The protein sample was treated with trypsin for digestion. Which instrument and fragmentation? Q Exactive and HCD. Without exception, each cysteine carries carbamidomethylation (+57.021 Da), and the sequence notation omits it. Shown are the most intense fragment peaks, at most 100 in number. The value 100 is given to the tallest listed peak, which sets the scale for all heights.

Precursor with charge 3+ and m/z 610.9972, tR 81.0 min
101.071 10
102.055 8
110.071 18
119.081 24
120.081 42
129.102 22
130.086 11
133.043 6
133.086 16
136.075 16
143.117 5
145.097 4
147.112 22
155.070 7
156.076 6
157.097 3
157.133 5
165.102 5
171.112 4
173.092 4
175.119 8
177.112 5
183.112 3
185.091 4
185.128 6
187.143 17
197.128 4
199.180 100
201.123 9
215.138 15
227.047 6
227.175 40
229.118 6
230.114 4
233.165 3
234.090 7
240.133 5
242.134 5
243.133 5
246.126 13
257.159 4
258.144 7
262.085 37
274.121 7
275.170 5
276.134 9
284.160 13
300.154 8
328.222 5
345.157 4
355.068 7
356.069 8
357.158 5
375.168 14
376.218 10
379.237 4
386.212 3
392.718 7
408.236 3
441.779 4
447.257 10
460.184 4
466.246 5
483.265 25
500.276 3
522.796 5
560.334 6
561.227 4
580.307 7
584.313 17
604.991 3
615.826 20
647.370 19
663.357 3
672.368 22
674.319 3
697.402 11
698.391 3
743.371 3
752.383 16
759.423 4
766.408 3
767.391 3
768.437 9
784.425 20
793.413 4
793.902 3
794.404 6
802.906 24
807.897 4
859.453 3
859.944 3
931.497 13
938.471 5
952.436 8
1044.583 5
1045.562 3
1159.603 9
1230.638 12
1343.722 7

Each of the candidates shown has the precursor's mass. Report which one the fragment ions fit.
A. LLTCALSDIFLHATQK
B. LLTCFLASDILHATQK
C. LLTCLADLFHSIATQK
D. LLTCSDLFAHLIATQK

C, which is LLTCLADLFHSIATQK.

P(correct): 99%
Assignments:
101.071,immonium Q
110.071,immonium H
120.081,immonium F
129.102,y1-H2O
130.086,y1-NH3
133.043,immonium C(cam)
145.097,internal AT-CO
147.112,y1
157.133,internal LA-CO
173.092,internal AT
183.112,internal SI-H2O
185.128,internal LA
187.143,internal LT-CO
197.128,internal LT-H2O
199.180,a2
201.123,internal SI
215.138,internal LT
227.175,b2
229.118,internal DL
230.114,internal TQ
234.090,internal TC-CO
246.126,internal CL-CO
257.159,y2-H2O
258.144,y2-NH3
262.085,internal TC
274.121,internal CL
275.170,y2
300.154,internal LAD
328.222,b3
345.157,internal CLA
357.158,internal LTC-H2O
375.168,internal LTC
376.218,y3
392.718,y7++
447.257,y4
460.184,internal CLAD
522.796,y9++
560.334,y5
580.307,y10++
604.991,p-H2O+++
615.826,y11++
647.370,y6
663.357,y12-H2O++
672.368,b6
743.371,y13-H2O++
752.383,y13++
784.425,y7
793.902,y14-H2O++
794.404,y14-H2O++ isotope
802.906,y14++
859.453,y15++
931.497,y8
1044.583,y9
1159.603,y10
1230.638,y11
1343.722,y12